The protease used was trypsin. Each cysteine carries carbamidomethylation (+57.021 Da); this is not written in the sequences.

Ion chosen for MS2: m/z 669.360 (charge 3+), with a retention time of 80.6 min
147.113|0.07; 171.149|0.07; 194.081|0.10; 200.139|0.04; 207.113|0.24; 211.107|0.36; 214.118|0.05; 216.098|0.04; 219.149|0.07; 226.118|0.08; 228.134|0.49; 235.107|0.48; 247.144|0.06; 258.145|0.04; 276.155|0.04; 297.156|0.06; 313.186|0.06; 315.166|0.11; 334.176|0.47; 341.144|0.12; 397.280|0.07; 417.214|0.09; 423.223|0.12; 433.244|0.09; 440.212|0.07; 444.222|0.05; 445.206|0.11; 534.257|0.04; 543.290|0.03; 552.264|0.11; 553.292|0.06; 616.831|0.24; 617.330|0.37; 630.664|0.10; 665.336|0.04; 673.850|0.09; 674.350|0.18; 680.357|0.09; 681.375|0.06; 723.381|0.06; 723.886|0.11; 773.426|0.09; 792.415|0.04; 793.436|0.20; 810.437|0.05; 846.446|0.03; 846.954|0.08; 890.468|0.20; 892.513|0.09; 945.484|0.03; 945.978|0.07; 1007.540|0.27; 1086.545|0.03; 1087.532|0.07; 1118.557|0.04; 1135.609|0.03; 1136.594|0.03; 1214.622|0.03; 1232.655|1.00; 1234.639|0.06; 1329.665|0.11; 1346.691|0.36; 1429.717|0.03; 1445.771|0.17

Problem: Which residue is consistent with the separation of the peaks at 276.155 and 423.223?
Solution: The separation is 147.068, consistent with phenylalanine (F) at residue mass 147.068.

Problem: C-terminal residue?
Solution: Lysine (K)

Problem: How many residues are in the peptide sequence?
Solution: The peptide has 17 residues.

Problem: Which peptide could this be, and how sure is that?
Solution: VQSFVVNPQDVLKEFEK, confident, 99%

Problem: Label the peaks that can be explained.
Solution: {"y10": 1232.655, "b2": 228.134, "internal SF": 235.107, "internal SFV": 334.176, "b2-NH3": 211.107, "y11": 1346.691, "y8": 1007.540, "internal SF-CO": 207.113, "y10(2+)": 616.831, "y6": 793.436, "y12": 1445.771, "internal PQD": 341.144, "y3": 423.223, "y11-NH3": 1329.665, "b4-NH3": 445.206, "y4": 552.264, "b3": 315.166, "y5": 680.357, "y7": 892.513, "y11(2+)": 673.850, "internal SFVV": 433.244, "internal PQ": 226.118, "internal FV-CO": 219.149, "internal PQDV": 440.212, "y1": 147.113, "b3-H2O": 297.156, "internal VVN": 313.186, "internal FV": 247.144, "y12(2+)": 723.381, "internal VN": 214.118, "b4-H2O": 444.222, "internal QS": 216.098, "b14(2+)": 792.415, "a2": 200.139, "y4-H2O": 534.257, "y2-H2O": 258.145, "y2": 276.155, "y11-NH3(2+)": 665.336, "y9": 1135.609, "b5-H2O": 543.290, "y16-NH3(2+)": 945.484, "y14(2+)": 846.446}

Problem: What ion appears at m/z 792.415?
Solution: The annotation at m/z 792.415 is b14(2+), which stands for the first 14 residues (VQSFVVNPQDVLKE), charge 2+.

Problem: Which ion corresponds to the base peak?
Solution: m/z 1232.655 is y10: the last 10 residues (PQDVLKEFEK), charge 1+.